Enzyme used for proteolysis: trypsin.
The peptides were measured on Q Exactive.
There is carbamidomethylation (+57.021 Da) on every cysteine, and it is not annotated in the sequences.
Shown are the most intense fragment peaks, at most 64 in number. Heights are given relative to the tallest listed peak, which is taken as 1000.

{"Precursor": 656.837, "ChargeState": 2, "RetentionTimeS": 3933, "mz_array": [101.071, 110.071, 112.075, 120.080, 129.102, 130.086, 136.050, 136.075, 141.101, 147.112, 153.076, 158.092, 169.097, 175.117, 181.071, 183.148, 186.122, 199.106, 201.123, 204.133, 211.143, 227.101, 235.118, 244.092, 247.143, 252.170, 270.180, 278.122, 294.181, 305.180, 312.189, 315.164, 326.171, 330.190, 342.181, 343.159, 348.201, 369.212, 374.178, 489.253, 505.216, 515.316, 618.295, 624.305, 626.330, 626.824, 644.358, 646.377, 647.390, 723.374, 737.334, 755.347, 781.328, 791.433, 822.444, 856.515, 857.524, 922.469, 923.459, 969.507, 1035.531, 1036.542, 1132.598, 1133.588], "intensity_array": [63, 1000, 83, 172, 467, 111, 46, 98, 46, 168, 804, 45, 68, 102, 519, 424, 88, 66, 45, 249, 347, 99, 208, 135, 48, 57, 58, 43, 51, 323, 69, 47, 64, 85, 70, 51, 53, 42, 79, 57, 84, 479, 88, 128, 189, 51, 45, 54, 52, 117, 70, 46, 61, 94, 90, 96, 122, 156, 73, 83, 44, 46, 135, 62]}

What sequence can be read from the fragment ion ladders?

For the precursor at m/z 656.837 in charge state 2+, the neutral mass is 1311.659 Da.

y series, C-terminal residue first, counted from water plus a proton (19.018):
y1 147.112: +128.094 = K
y2 204.133: +57.021 = G
y3 305.180: +101.047 = T
y5 515.316: +210.136 = a gap (could be L/I + P, in either order)
y6 644.358: +129.042 = E
y7 791.433: +147.075 = F
y8 922.469: +131.036 = M
y10 1132.598: +210.129 = a gap (could be L/I + P, in either order)
Final y -> MH+: 180.07 = H with the terminal +43.01

For the b series, read from the N-terminus and start from a proton (1.007):
b1 181.071: +180.064 = H with the terminal +43.01
b2 278.122: +97.051 = P

The complement of y 922.469 lies 113.08 from b 278.122: L/I

Putting the steps together: [+43.0058]-HPLMFE[210.136 Da]TGK. This is not a full sequence. Read L as L or I.

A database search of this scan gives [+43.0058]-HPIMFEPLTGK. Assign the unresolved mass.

210.136: PL, 210.137 by calculation
Its calculated mass is 1311.665 Da, and the precursor gives 1311.659.

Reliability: 0.90
Annotation: y1 at 147.112 | y2 at 204.133 | y3 at 305.180 | y5 at 515.316 | y6 at 644.358 | y7 at 791.433 | y8 at 922.469 | y10 at 1132.598 | b1 at 181.071 | b2 at 278.122 | y1-H2O at 129.102 | y1-NH3 at 130.086 | y2-H2O at 186.122 | a1 at 153.076 | internal PI-CO at 183.148 | internal EP-CO at 199.106 | internal PI at 211.143 | internal EP at 227.101 | internal PLT-H2O at 294.181 | internal PLT at 312.189 | internal PIM at 342.181 | internal PLTG at 369.212 | internal PIMF at 489.253 | internal PIMFE at 618.295 | imm. H at 110.071 | imm. F at 120.080